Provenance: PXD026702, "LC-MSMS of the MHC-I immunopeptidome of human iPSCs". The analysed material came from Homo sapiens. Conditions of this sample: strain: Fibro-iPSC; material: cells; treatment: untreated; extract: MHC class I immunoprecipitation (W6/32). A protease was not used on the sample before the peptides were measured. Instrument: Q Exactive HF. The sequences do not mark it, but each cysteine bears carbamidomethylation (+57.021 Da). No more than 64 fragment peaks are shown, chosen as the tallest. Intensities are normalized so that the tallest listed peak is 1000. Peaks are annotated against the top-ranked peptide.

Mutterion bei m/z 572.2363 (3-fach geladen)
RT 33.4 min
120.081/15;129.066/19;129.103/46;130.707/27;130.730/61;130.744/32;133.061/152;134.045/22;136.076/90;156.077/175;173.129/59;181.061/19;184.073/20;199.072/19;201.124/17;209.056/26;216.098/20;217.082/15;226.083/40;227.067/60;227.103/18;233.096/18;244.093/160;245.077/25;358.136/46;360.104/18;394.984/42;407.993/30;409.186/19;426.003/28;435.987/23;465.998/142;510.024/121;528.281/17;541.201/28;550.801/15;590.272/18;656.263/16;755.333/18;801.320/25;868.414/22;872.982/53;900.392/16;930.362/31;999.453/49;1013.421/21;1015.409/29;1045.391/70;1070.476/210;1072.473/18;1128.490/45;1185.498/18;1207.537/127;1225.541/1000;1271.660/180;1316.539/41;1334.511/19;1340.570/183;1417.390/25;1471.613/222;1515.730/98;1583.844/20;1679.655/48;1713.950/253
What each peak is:
| m/z | ion |
|---|---|
| 1225.54 | y10 |
| 1471.61 | y12 |
| 1340.57 | y11 |
| 156.08 | y1 |
| 244.09 | b2 |
| 1207.54 | y10-18 |
| 227.07 | b2-17 |
| 173.13 | IS-28 internal |
| 999.45 | y8 |
| 358.14 | y3 |
| 1128.49 | y9 |
| 226.08 | b2-18 |
| 216.10 | a2 |
| 227.10 | PE internal |
| 755.33 | PEQDRE internal |
| 201.12 | IS internal |
Sequence: DQMDPEQDREISDH
How sure: confident
Formula: C67H103N21O30S
Mass error: -1.7 ppm
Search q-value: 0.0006
From protein: DNA replication licensing factor MCM3 (MCM3, P25205)
Taxon: Homo sapiens